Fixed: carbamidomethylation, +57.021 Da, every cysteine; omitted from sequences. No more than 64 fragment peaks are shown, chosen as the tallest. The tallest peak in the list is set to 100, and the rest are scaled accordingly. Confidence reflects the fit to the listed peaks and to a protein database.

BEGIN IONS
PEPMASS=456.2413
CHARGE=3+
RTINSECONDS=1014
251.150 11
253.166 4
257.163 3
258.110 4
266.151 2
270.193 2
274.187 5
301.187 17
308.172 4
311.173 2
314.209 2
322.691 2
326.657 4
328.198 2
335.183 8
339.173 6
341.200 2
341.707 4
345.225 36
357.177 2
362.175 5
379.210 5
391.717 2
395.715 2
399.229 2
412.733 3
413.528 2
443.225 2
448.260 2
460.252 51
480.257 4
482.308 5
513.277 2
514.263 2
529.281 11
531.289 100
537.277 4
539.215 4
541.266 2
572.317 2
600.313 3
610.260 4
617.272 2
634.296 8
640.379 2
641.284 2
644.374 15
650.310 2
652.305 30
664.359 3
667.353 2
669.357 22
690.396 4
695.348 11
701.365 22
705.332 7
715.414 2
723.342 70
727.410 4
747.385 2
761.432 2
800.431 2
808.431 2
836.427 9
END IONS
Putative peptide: IHGATGDALADAVR - 0.99
Molecular formula: C57H95N19O20
Matched intensity: 72%
Cleavages seen: 11 of 13
Protein's organism: Myxococcus xanthus
Precursor neutral mass: 1365.702 Da
Residues the ladder does not order: I1-H2, V13-R14
Labelled peaks:
274.19: y2+
345.23: y3+
460.25: y4+
531.29: y5+
266.15: y5++
644.37: y6+
322.69: y6++
715.41: y7+
251.15: b2+
308.17: b3+
379.21: b4+
480.26: b5+
537.28: b6+
652.31: b7+
326.66: b7++
723.34: b8+
362.18: b8++
836.43: b9+
257.16: y2-NH3+
328.20: y3-NH3+
443.23: y4-NH3+
513.28: y5-H2O+
514.26: y5-NH3+
634.30: b7-H2O+
705.33: b8-H2O+
695.35: a8+
808.43: a9+
258.11: int ADA
357.18: int GDAL

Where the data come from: The sample was taken from Myxococcus xanthus DK 1622. Sample conditions: strain: DK1622 background; material: cells. Peptides were generated by digestion with trypsin. Note that the data were acquired on Orbitrap Exploris 480 with HCD fragmentation.